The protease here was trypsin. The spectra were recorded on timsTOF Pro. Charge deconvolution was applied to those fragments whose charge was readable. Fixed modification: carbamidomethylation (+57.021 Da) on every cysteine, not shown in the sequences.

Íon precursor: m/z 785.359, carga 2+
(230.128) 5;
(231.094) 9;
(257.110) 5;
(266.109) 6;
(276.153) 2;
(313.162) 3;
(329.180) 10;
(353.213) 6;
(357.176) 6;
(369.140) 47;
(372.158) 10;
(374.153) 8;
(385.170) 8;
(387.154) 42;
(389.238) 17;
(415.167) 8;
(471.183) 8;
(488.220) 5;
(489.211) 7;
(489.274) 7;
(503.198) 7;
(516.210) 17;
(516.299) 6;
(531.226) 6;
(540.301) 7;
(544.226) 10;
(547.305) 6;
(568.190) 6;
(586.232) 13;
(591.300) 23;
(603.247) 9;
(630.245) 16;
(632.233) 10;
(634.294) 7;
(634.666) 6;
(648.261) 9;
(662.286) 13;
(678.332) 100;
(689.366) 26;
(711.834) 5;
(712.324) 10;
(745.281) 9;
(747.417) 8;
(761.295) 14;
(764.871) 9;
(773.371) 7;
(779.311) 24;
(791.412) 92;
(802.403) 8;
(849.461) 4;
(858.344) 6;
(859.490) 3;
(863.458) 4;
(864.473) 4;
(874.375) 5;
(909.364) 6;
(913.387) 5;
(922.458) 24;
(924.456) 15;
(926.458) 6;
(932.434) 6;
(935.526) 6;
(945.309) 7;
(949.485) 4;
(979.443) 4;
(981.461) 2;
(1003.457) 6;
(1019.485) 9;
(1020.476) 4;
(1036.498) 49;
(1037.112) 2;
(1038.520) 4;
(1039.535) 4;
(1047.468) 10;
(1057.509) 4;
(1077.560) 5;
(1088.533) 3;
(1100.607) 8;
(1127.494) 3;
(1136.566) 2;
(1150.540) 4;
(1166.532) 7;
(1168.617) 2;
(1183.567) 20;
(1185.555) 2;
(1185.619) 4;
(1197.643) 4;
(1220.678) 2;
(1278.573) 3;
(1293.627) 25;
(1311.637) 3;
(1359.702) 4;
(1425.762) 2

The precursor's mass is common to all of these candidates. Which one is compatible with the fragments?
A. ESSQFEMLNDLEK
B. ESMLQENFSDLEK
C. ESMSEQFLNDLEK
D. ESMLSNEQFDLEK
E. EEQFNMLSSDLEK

Candidate E, EEQFNMLSSDLEK. Matched b and y ions: 2 for A, 4 for B, 2 for C, 3 for D and 12 for E.

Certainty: 0.99
Peak labels:
m/z 231.094: a2
m/z 276.153: y2
m/z 369.140: b3-H2O
m/z 387.154: b3
m/z 389.238: y3
m/z 516.210: b4-H2O
m/z 591.300: y5
m/z 630.245: b5-H2O
m/z 648.261: b5
m/z 678.332: y6
m/z 711.834: y12-H2O(2+)
m/z 712.324: y12-NH3(2+)
m/z 761.295: b6-H2O
m/z 779.311: b6
m/z 791.412: y7
m/z 874.375: b7-H2O
m/z 922.458: y8
m/z 1019.485: y9-NH3
m/z 1036.498: y9
m/z 1166.532: y10-NH3
m/z 1183.567: y10
m/z 1293.627: y11-H2O
m/z 1311.637: y11